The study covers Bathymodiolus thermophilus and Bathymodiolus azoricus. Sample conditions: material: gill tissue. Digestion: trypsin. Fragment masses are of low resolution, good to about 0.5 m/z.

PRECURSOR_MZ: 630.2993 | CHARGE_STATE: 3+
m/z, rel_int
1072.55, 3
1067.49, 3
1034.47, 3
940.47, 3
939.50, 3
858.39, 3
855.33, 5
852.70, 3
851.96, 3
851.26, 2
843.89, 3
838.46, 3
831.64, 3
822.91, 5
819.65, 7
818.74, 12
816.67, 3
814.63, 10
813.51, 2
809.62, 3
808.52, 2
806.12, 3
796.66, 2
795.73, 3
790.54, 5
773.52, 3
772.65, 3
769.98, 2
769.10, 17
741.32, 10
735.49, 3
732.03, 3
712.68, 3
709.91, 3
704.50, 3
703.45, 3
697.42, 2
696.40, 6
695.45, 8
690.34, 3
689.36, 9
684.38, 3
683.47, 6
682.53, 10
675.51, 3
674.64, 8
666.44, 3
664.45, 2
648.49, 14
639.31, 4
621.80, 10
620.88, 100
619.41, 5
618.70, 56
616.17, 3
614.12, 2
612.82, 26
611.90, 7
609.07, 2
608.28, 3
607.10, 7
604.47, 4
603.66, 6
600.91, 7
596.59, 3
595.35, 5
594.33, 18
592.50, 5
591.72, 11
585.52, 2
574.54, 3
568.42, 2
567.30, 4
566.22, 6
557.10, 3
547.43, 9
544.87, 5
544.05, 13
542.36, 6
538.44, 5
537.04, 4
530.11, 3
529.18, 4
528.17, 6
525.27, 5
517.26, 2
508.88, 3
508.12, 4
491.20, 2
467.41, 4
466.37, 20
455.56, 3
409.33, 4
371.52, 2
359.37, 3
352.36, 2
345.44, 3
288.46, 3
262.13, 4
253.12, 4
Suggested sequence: QITQAFTDENFQGFSR
Chance of being right: 0.99
Modifications: none | Elemental formula: C83H121N23O28 | Precursor error: +0.5 ppm | Intensity explained: 20% | Backbone bonds with an ion: 9 of 15
What each peak is:
262.13 y2
409.33 y3
466.37 y4
467.41 y4 M+1
542.36 b5
591.72 y10-18^2
594.33 y5
595.35 y5 M+1
648.49 b11^2
689.36 b6
690.34 b6 M+1
741.32 y6
790.54 b7
814.63 b14^2
855.33 y7
1034.47 b9